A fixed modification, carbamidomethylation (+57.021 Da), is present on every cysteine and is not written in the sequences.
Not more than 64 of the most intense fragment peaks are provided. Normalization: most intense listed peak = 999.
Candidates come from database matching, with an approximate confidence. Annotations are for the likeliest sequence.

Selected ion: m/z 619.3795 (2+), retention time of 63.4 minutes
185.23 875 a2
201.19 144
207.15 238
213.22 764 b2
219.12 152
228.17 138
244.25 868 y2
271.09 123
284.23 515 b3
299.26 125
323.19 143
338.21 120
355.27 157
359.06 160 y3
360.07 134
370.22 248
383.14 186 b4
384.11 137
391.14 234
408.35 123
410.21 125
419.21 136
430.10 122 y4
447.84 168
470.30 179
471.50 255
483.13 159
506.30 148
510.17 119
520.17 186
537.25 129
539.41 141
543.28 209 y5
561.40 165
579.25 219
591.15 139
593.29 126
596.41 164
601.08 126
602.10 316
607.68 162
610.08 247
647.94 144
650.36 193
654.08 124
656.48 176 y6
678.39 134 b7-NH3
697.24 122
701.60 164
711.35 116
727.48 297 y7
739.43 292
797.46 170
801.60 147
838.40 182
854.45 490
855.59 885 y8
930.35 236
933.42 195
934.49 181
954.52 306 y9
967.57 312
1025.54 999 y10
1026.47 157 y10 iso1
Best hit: IVAVQAIIADPK, probability 99%
Formula: C57H100N14O16 | Monoisotopic mass: 1236.7442 Da | Mass error: +0.2 ppm | Explained intensity: 43% | Bonds covered: 9 of 11 | Protein match: RNA transcription, translation and transport factor protein (RTRAF, Q9CQE8) | Position in protein: 223-234 | Taxon: Mus musculus | Measured neutral mass: 1236.744 Da | Peptide ends: one end was not made by the enzyme | Stretches of unproven order: I1-V2, P11-K12

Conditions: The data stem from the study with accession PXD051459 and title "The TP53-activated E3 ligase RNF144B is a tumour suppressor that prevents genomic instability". Source organism: Mus musculus. Experimental condition: material: oncogene-expressing (E1A, HRas G12V) mouse embryonic fibroblasts; genotype: Rnf144b knockdown (shRNA); medium: DMEM with 10% FBS. Enzyme: trypsin. Which instrument and fragmentation? Orbitrap Eclipse and HCD. Fragment masses are of low resolution, good to about 0.5 m/z.